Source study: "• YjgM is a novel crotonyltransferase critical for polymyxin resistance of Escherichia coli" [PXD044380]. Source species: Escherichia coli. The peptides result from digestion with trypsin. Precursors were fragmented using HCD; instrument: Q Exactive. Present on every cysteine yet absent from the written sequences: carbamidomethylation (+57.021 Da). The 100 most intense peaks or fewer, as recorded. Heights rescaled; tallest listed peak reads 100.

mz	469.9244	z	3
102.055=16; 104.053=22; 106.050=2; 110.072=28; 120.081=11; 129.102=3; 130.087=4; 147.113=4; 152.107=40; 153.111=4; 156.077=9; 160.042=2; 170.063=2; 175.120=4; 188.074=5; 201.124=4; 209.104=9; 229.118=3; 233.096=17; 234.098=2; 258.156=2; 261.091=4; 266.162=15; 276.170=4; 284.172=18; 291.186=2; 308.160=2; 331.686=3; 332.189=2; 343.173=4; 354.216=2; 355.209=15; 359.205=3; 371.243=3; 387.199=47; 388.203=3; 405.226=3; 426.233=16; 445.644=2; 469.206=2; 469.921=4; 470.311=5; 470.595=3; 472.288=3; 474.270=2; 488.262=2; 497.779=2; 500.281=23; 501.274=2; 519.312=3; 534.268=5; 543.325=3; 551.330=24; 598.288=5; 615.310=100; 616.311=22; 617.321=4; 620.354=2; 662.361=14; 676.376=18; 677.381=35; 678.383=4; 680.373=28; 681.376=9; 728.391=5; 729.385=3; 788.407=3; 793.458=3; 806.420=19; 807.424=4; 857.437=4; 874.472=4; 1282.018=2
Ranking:
1) RTELDIEK[Crotonyl]AHK [almost certain, 99%]
Modified residues: crotonylation on K8
Molecular formula: C61H102N18O20
Matched intensity: 61%
Bonds covered: 9 of 10
From protein: Protein GrpE (grpE, Q7ABI1)
Position in protein: 75-85
Protein's organism: Escherichia coli
Order not fixed by the main ion series: R1-T2
Interpreted peaks: [(147.113, "y1"), (284.172, "y2"), (355.209, "y3"), (551.330, "y4"), (276.170, "y4^2"), (680.373, "y5"), (793.458, "y6"), (258.156, "b2"), (387.199, "b3"), (500.281, "b4"), (615.310, "b5"), (308.160, "b5^2"), (728.391, "b6"), (857.437, "b7"), (129.102, "y1-H2O"), (130.087, "y1-NH3"), (266.162, "y2-H2O"), (662.361, "y5-H2O"), (331.686, "y5-H2O^2"), (598.288, "b5-NH3"), (359.205, "a3"), (472.288, "a4"), (469.921, "precursor^3"), (201.124, "internal LD-CO"), (209.104, "internal AH"), (229.118, "internal LD"), (405.226, "internal K[Crotonyl]AH"), (534.268, "internal EK[Crotonyl]AH"), (102.055, "Imm-E"), (110.072, "Imm-H"), (332.189, "y5-H2O^2 isotope"), (388.203, "b3 isotope"), (616.311, "b5 isotope"), (681.376, "y5 isotope")]